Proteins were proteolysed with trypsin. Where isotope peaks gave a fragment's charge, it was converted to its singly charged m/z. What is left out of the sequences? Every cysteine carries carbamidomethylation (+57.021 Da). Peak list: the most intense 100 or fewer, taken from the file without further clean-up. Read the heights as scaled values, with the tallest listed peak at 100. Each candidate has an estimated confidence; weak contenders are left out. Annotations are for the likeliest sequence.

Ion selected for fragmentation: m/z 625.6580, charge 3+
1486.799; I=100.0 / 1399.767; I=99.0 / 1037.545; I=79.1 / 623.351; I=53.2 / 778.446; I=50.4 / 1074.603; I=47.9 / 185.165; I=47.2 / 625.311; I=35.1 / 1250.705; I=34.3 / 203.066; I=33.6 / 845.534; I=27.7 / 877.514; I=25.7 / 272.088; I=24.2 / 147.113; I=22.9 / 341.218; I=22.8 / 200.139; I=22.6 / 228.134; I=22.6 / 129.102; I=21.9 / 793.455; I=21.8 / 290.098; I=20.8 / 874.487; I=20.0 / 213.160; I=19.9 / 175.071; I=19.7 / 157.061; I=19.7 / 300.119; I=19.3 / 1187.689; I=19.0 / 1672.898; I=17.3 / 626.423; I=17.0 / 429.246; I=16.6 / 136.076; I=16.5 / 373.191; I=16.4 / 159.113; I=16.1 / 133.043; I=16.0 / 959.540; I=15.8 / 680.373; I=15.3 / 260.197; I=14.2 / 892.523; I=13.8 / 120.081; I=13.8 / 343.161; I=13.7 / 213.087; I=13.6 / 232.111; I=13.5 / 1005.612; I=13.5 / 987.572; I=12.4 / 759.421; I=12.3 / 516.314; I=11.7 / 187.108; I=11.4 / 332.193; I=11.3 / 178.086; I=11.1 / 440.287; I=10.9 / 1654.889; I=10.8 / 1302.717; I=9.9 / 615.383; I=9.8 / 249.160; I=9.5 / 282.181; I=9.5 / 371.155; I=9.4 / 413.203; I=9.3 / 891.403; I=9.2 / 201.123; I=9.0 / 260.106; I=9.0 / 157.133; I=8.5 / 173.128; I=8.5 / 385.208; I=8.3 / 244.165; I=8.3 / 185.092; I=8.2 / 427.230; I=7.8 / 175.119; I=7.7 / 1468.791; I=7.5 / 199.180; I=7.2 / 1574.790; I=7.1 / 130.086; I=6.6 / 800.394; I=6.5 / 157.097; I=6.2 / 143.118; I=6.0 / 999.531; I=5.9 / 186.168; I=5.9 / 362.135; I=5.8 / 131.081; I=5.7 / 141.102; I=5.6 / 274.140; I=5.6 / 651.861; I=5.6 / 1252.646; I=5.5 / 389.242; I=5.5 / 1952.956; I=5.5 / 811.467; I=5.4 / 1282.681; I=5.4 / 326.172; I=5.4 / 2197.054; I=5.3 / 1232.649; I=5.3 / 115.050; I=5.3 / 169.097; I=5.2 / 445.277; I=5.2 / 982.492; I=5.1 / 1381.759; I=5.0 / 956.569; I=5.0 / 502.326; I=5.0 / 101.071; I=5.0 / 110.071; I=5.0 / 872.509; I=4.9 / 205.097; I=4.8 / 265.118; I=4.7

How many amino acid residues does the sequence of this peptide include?
It has 17 residues.

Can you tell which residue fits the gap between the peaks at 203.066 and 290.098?
The gap is 87.032, which matches serine (S), residue mass 87.032.

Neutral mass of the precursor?
Take the m/z, subtract 1.00728, multiply what remains by 3, and you get 1873.952 Da.

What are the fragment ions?
147.113 y1 +K, 260.197 y2 +L, 389.242 y3 +E, 502.326 y4 +I, 874.487 y7 +DEK, 987.572 y8 +I, 1074.603 y9 +S, 1187.689 y10 +I, 1302.717 y11 +D, 651.861 y11++, 1399.767 y12 +P, 1486.799 y13 +S, 1672.898 y15 +SV, 203.066 b2 +SD, 290.098 b3 +S, 129.102 y1-H2O, 130.086 y1-NH3, 1381.759 y12-H2O, 1468.791 y13-H2O, 1654.889 y15-H2O, 272.088 b3-H2O, 371.155 b4-H2O, 175.071 a2, 274.140 internal SVS, 300.119 internal SPD, 326.172 internal PDI, 413.203 internal SPDI

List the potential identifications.
SDSVSPDISIDEKIELK
How sure: 99%